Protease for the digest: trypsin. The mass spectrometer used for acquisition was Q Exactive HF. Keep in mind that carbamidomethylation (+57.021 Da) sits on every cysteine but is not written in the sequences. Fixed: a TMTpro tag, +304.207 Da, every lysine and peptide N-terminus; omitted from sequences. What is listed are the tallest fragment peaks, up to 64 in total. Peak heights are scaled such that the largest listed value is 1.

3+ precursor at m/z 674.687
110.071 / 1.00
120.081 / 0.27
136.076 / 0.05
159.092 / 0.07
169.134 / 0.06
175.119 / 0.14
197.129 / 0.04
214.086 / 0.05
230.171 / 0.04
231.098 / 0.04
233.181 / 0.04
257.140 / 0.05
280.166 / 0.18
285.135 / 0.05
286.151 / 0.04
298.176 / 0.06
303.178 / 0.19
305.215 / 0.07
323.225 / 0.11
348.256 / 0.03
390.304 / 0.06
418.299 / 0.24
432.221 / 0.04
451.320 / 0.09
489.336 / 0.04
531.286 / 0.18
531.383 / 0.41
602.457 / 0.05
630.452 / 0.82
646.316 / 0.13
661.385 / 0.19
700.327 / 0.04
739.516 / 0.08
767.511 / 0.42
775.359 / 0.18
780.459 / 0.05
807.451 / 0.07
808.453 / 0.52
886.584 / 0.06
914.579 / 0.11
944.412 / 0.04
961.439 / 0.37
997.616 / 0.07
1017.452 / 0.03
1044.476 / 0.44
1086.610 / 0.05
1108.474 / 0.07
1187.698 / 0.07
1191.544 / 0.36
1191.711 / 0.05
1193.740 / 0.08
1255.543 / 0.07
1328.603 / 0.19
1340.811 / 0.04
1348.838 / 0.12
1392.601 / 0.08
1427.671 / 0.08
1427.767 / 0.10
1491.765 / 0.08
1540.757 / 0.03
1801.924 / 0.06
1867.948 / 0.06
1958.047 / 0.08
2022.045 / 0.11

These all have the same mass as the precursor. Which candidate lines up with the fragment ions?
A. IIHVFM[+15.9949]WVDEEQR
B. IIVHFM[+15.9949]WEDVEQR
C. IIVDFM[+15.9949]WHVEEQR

The answer is B. Count of matched b and y ions: 11 for A, 16 for B and 7 for C.

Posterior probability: 99%
Peak labels: 110.071 [immonium H] | 120.081 [immonium F] | 159.092 [immonium W] | 175.119 [y1] | 257.140 [y4-18^2+] | 285.135 [int. HF] | 286.151 [y2-17] | 303.178 [y2] | 305.215 [whole tag] | 390.304 [a1] | 418.299 [b1] | 432.221 [y3] | 531.286 [y4] | 531.383 [b2] | 602.457 [a3] | 630.452 [b3] | 646.316 [y5] | 739.516 [a4] | 767.511 [b4] | 775.359 [y6] | 886.584 [a5] | 914.579 [b5] | 944.412 [y7-17] | 961.439 [y7] | 997.616 [b6-64] | 1044.476 [y8-64] | 1108.474 [y8] | 1191.544 [y9-64] | 1255.543 [y9] | 1328.603 [y10-64] | 1392.601 [y10] | 1427.671 [y11-64] | 1427.767 [b9-64] | 1491.765 [b9] | 1540.757 [y12-64] | 2022.045 [p]